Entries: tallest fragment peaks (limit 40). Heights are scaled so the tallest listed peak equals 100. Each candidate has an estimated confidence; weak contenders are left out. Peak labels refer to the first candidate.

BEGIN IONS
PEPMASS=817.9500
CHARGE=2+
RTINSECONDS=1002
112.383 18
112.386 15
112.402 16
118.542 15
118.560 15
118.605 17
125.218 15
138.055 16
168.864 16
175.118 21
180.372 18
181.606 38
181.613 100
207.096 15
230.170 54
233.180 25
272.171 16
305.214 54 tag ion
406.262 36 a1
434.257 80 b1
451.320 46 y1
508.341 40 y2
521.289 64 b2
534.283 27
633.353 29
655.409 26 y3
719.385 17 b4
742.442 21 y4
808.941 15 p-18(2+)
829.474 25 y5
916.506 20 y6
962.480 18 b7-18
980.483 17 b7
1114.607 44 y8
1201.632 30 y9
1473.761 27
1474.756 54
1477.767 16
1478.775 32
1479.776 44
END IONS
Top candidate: [+304.2071]-ESPTSSSFGK[+304.2071] (0.99)
Molecular formula: C59[13C]14H117N13[15N]4O24
Calculated monoisotopic mass: 1633.8808 Da
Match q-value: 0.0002
From protein: Zinc finger protein 318 (ZNF318, Q5VUA4)
Residues: 1266-1275
Precursor neutral mass: 1633.885 Da
Order not shown by the fragments: P3-T4

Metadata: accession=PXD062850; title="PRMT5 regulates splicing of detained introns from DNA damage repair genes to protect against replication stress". Sample species: Homo sapiens. Sample details: material: Merkel cell carcinoma cells. The peptides result from digestion with trypsin. The instrument was Orbitrap Eclipse, and the fragmentation method was HCD.